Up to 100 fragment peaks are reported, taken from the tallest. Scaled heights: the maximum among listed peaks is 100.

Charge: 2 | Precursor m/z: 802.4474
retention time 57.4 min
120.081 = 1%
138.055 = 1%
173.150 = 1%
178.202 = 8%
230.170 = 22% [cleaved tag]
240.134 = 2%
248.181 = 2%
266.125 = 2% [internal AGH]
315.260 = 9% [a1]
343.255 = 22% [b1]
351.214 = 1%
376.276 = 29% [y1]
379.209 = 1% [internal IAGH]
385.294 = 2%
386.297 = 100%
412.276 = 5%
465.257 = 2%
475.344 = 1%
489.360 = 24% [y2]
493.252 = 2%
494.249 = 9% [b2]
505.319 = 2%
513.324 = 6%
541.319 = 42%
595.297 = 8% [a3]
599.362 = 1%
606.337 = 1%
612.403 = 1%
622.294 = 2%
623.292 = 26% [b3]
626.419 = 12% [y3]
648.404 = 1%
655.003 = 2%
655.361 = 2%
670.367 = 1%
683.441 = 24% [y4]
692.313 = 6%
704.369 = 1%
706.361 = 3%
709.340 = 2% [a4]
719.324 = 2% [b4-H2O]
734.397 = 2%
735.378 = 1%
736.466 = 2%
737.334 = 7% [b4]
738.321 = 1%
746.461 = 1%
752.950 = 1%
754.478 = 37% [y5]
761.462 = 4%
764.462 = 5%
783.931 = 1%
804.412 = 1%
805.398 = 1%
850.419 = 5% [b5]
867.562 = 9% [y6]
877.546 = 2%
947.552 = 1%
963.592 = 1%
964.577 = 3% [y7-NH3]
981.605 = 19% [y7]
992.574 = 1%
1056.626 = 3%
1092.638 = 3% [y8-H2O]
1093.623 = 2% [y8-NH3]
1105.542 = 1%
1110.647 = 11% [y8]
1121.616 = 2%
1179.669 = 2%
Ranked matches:
1. (+229.16)-LC(+47.98)ENIAGHLK(+229.16), probability 0.90
Mods: a TMT 6/10/11-plex tag on the N-terminus, trioxidation on C2 and a TMT 6/10/11-plex tag on K10 | Monoisotopic mass: 1602.8805 Da | Precursor error: -0.2 ppm | Share of listed intensity explained: 55% | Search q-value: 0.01 | Observed mass: 1602.880 Da | Order not shown by the fragments: none

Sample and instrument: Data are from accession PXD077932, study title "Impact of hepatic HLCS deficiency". Sample species: Mus musculus. Sample details: run type: fraction series; material: liver; genotype: Hlcs floxed; time: 24 h fasted; tmt mix: eGFP-injected control and iCre-injected Hlcs liver knockout; fraction: 5. Digestion protease: trypsin. Setup: Orbitrap Fusion Lumos, HCD.